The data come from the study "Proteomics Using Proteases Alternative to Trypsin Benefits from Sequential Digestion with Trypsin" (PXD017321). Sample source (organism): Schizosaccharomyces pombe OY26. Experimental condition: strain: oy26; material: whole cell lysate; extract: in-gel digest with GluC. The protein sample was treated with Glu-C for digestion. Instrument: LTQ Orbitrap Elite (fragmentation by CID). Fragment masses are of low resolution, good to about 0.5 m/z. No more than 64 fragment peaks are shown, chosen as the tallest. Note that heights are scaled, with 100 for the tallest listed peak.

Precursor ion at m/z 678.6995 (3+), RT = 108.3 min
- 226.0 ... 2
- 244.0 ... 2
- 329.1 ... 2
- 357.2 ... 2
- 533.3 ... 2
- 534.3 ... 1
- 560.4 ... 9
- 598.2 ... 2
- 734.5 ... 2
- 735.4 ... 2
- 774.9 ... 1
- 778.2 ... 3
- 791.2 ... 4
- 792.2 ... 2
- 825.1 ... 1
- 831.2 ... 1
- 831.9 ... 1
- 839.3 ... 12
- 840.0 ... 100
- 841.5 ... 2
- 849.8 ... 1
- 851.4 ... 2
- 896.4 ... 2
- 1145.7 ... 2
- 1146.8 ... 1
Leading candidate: [+42.0106]-SNLPIYNFIRKLPKC[+57.0215]E [90%]
Modifications: acetylation on the N-terminus and carbamidomethylation on C15
Chemical formula: C93H148N24O25S
Monoisotopic mass: 2033.0768 Da
Precursor error: -0.1 ppm
Share of listed intensity explained: 17%
Backbone bonds with an ion: 3 of 15
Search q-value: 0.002
Residues the ladder does not order: S1-N2, P4-I5, Y6-E16
Peak annotations: {"y11++": 734.5, "y13++": 839.3, "y13+++": 560.4, "y14++": 896.4, "b2-H2O": 226.0}